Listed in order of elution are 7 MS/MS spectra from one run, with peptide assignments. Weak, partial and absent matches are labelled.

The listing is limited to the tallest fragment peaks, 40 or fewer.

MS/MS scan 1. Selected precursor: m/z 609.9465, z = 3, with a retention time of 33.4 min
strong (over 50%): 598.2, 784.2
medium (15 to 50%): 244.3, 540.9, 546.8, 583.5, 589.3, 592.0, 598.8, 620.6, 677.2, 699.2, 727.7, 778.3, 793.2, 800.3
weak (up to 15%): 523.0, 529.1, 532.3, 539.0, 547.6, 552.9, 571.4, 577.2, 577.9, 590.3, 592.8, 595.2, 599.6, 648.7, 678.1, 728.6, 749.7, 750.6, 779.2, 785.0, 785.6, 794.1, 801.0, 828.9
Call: GDTTTLYSQGGH(cam)GHDPK
Certainty: 30%
Alternatives: GDTTTLYSQGGHGH(cam)DPK (prob. 20%); GDTTTLYSQGGHGHD(cam)PK (prob. 15%)
Peak labels (first sequence):
244.3	y2
539.0	y10^2
620.6	y11^2
677.2	y12^2
727.7	y13^2
778.3	y14^2
552.9	y15^3
589.3	b6
793.2	b15^2
571.4	b6-H2O
532.3	b11-H2O^2
590.3	b6 M+1

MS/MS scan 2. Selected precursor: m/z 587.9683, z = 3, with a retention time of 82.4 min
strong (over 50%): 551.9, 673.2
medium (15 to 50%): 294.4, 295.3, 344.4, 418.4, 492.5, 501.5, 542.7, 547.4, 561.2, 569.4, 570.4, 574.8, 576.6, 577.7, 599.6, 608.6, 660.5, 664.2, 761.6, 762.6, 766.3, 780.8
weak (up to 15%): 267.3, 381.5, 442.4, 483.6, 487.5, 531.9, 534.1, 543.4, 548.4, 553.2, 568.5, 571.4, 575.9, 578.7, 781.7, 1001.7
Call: none found

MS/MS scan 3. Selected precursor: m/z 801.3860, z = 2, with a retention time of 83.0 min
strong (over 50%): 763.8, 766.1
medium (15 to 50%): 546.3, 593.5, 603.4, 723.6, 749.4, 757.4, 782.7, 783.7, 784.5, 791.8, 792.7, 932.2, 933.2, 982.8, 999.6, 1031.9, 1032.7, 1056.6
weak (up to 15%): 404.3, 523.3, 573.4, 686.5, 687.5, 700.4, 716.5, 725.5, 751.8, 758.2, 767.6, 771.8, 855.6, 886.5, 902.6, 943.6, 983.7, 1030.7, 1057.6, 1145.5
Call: none found

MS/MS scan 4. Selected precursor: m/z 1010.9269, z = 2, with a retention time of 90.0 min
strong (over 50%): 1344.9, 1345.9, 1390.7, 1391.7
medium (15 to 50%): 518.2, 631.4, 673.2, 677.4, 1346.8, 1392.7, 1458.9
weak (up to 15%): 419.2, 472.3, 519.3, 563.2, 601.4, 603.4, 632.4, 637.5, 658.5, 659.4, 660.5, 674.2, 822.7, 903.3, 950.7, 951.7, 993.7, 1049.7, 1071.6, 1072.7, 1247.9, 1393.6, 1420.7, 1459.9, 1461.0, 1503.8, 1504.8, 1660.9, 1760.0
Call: C(cam)EEVIPDEEFD(cam)PQNSR
Certainty: 25%
Alternatives: C(cam)EEVIPDEE(cam)FDPQNSR (prob. 10%)
Peak labels (first sequence):
601.4	y5
1049.7	y8
1390.7	y11
1503.8	y12
419.2	b3
518.2	b4
631.4	b5
1420.7	b11
1760.0	b14
603.4	a5
519.3	b4 M+1
632.4	b5 M+1
1391.7	y11 M+1
1504.8	y12 M+1

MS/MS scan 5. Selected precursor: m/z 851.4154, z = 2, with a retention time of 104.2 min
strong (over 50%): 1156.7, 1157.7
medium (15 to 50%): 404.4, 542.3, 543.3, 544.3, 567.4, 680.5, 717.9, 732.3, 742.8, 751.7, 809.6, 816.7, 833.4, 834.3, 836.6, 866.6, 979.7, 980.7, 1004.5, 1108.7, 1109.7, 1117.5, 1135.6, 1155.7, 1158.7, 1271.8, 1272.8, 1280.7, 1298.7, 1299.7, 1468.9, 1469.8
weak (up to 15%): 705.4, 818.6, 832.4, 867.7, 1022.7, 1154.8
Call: EATEYEIE(cam)LYGISK
Certainty: 90%
Peak labels:
404.4	y4
567.4	y5
680.5	y6
866.6	y7
979.7	y8
1108.7	y9
1271.8	y10
751.7	y12^2
836.6	b7
1022.7	b8
1135.6	b9
1298.7	b10
1468.9	b12
705.4	b6-H2O
818.6	b7-H2O
1004.5	b8-H2O
1280.7	b10-H2O
867.7	y7 M+1
980.7	y8 M+1
1109.7	y9 M+1
1272.8	y10 M+1
1299.7	b10 M+1
1469.8	b12 M+1

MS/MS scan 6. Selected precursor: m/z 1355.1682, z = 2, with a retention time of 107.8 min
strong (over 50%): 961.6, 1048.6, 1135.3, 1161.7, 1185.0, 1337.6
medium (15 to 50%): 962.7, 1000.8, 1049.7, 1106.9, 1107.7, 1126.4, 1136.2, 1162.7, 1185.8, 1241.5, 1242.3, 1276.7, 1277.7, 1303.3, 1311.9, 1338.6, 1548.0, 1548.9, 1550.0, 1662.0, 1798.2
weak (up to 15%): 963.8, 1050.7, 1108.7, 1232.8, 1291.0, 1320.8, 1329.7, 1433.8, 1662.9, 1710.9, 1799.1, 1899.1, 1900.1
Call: EVIVGPDTTSYSLADLSPSTH(cam)YTAK
Certainty: 65%
Peak labels:
961.6	y8
1048.6	y9
1161.7	y10
1276.7	y11
1548.0	y14
1710.9	y15
1899.1	y17
1000.8	y18^2
1106.9	y20^2
1135.3	y21^2
1185.0	y22^2
1241.5	y23^2
1291.0	y24^2
1433.8	b14
1548.9	b15
1662.0	b16
1329.7	y12-H2O
1126.4	y21-H2O^2
962.7	y8 M+1
1049.7	y9 M+1
1277.7	y11 M+1
1550.0	b15 M+1
1662.9	b16 M+1
1900.1	y17 M+1

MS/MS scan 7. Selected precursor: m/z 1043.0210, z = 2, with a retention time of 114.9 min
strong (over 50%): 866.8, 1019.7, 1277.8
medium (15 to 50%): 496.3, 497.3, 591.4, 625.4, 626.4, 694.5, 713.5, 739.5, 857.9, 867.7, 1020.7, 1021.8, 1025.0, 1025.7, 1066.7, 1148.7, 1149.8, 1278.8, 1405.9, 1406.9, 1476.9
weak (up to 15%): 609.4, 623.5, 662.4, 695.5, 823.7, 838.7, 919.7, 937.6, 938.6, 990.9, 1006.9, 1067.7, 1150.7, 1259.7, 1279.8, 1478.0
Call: C(pyrocam)PLPGTAKEEPVEALTFSR
Certainty: 70%
Peak labels:
623.5	y5
694.5	y6
823.7	y7
1019.7	y9
1148.7	y10
1277.8	y11
1405.9	y12
1476.9	y13
866.8	y16^2
609.4	b6
937.6	b9
1066.7	b10
1259.7	y11-H2O
591.4	b6-H2O
662.4	b7-H2O
919.7	b9-H2O
695.5	y6 M+1
938.6	b9 M+1
1020.7	y9 M+1
1067.7	b10 M+1
1149.8	y10 M+1
1278.8	y11 M+1
1406.9	y12 M+1
1478.0	y13 M+1

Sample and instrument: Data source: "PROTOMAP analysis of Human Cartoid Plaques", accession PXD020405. The sample derives from Homo sapiens. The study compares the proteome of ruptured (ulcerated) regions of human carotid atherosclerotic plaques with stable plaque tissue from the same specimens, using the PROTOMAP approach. Sample details: material: carotid atherosclerotic plaque tissue; clinical group: carotid atherosclerosis; method: SDS-PAGE in-gel tryptic digest, label-free LC-MS/MS; fraction: gel band 1. Peptides were produced with trypsin as the protease. Fragmentation: CID. Fragment masses are of low resolution, good to about 0.5 m/z.